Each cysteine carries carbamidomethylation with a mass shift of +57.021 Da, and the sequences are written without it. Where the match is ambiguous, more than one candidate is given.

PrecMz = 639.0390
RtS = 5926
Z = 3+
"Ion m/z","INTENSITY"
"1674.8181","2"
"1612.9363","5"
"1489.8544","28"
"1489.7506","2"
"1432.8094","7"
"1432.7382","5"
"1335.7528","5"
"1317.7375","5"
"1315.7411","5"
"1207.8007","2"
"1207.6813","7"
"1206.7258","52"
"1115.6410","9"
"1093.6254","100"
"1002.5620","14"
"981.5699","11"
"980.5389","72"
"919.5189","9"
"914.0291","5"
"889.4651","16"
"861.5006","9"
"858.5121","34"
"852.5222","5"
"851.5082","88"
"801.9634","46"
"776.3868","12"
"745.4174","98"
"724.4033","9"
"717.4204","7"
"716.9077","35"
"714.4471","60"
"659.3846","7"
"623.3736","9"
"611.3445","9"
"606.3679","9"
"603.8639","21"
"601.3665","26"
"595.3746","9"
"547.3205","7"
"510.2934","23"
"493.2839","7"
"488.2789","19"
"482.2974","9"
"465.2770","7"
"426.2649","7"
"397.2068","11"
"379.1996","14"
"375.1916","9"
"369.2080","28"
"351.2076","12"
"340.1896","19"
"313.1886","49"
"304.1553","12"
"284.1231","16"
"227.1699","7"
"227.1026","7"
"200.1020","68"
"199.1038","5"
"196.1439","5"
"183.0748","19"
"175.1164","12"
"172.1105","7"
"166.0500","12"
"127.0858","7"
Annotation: y1+ = 175.1164 | y3+ = 375.1916 | y4+ = 488.2789 | y5+ = 601.3665 | y6+ = 714.4471 | y7+ = 851.5082 | y8+ = 980.5389 | y9+ = 1093.6254 | y9++ = 547.3205 | y10+ = 1206.7258 | y10++ = 603.8639 | y11+ = 1335.7528 | y12+ = 1432.8094 | y12++ = 716.9077 | y13+ = 1489.8544 | y13++ = 745.4174 | y14++ = 801.9634 | y15++ = 858.5121 | b2+ = 200.1020 | b3+ = 313.1886 | b4+ = 426.2649 | y11-H2O+ = 1317.7375 | y11-H2O++ = 659.3846 | y16-NH3++ = 914.0291 | b2-NH3+ = 183.0748 | b5-H2O+ = 465.2770 | a2+ = 172.1105 | int. PE = 227.1026 | int. GPE = 284.1231 | int. IGPE = 397.2068
Shortlist:
1. AQIIGPEILEHLLLAER: very strong
Modified residues: none
Calculated monoisotopic mass: 1914.0938 Da
Share of listed intensity explained: 74%
Observed mass: 1914.095 Da
Order not fixed by the main ion series: A1-Q2, A15-E16

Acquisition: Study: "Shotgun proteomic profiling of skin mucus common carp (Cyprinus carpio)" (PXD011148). Sample source (organism): Cyprinus carpio. Sample details: material: skin mucus; treatment: non-exposed control; group: non-exposed control. Peptides were produced with trypsin as the protease. Instrument of acquisition: TripleTOF 5600.